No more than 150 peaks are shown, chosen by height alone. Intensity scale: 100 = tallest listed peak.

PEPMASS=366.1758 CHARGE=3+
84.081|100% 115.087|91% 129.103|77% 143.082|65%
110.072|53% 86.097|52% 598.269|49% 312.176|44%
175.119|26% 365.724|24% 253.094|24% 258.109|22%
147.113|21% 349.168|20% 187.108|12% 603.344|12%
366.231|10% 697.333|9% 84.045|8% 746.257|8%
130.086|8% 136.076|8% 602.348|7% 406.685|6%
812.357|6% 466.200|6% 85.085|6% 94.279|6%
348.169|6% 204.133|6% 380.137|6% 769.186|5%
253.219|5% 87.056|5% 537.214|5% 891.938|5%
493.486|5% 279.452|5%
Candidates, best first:
#1 AAAADVGNDHR (confident)
Mods: none
Molecular formula: C43H69N17O17
Calculated mass: 1095.5057 Da
Backbone bonds with an ion: 6 of 10
Precursor neutral mass: 1095.506 Da
Matched peaks:
- 115.087: a2
- 143.082: b2
- 110.072: Imm-H
- 598.269: y5
- 312.176: y2
- 175.119: y1
- 253.094: internal DH
- 258.109: internal AAD
- 349.168: y6^2+
- 697.333: y6
- 406.685: y7^2+
- 812.357: y7
- 87.056: Imm-N

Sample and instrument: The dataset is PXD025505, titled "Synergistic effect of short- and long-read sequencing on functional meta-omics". Recorded for this sample: organism: human gut metagenome; material: feces; clinical group: healthy; extract: protein fraction from sequential DNA/RNA/protein extraction, in-gel tryptic digest. Digest: trypsin. Source instrument: Q Exactive HF.